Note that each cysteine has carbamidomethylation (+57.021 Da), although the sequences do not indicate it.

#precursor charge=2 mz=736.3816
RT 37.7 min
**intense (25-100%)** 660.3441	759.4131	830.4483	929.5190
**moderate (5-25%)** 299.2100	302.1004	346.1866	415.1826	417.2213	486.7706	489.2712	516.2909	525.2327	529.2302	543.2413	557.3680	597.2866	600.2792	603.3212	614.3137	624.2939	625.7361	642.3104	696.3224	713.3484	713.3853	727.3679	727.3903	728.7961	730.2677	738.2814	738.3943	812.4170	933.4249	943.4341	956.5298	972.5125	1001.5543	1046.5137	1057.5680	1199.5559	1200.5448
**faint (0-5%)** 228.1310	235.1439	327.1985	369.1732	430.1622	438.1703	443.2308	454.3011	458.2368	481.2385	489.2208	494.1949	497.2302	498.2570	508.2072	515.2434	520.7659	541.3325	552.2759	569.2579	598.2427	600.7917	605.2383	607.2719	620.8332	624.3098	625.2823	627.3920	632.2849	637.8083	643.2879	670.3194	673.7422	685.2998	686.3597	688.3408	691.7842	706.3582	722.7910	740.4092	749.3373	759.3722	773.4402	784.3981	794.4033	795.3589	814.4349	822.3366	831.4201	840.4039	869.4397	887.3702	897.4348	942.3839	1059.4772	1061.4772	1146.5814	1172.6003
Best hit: LGDDQIAVGSVAGGGR - 0.99
Modified residues: none; Molecular formula: C60H102N20O23; Share of listed intensity explained: 49%; Backbone bonds with an ion: 8 of 15
Annotated peaks: 346.1866 = y4, 417.2213 = y5, 516.2909 = y6, 529.2302 = b5, 603.3212 = y7, 614.3137 = a6, 624.2939 = b6-H2O, 625.2823 = b6-NH3, 642.3104 = b6, 660.3441 = y8, 696.3224 = b7-NH3, 713.3484 = b7, 759.4131 = y9, 794.4033 = b8-H2O, 812.4170 = b8, 830.4483 = y10, 869.4397 = b9

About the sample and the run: Derived from Adineta vaga. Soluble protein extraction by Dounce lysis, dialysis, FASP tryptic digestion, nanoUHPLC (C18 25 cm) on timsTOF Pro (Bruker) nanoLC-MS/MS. Sample details: material: whole animal soluble protein extract. Protein digestion was performed with trypsin. Note that the instrument was timsTOF Pro.